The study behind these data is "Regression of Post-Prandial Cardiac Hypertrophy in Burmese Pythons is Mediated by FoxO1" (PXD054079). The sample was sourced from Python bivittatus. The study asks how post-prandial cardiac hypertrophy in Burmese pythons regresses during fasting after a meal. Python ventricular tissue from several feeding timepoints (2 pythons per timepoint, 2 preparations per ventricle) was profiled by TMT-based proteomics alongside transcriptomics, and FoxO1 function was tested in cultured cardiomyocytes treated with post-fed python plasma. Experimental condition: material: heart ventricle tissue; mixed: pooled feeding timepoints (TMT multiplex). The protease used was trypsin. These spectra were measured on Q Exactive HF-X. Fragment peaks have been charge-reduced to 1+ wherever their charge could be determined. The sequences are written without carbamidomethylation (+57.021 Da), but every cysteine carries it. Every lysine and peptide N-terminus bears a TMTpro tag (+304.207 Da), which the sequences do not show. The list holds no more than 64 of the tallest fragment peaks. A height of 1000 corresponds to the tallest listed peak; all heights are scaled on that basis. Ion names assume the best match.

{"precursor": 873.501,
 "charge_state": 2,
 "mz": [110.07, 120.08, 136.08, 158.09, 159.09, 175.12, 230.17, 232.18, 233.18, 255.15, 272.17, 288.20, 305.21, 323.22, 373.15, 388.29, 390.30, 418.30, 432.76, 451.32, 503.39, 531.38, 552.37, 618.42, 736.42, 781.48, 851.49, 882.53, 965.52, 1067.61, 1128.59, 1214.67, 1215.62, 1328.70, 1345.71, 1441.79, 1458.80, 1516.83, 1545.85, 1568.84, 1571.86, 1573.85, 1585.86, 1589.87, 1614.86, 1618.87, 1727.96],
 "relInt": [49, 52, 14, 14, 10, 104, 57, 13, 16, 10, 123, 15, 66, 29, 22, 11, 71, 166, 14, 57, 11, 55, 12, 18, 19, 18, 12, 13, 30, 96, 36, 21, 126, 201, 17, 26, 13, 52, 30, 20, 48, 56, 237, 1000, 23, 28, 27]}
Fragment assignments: y11 at 1328.70; b1 at 418.30; y10 at 1215.62; y1 at 175.12; b7 at 1067.61; a1 at 390.30; tag ion at 305.21; b2 at 531.38; imm. F at 120.08; y9 at 1128.59; y8 at 965.52; b8 at 1214.67; y6 at 736.42; b3 at 618.42; b4 at 781.48; b9 at 1345.71; y2 at 288.20; imm. Y at 136.08; y1-NH3 at 158.09; b5 at 882.53; b10 at 1458.80; a2 at 503.39
Best candidate: IISYTQGFMLLR (confidence 99%)
Modifications: only the fixed ones; Chemical formula: C75[13C]7H133N17[15N]2O20S; Monoisotopic mass: 1744.9871 Da; Protein: 6-phosphogluconate dehydrogenase, decarboxylating (PGD, A0A9F5IKN9); Observed mass: 1744.987 Da; Order taken from the database: none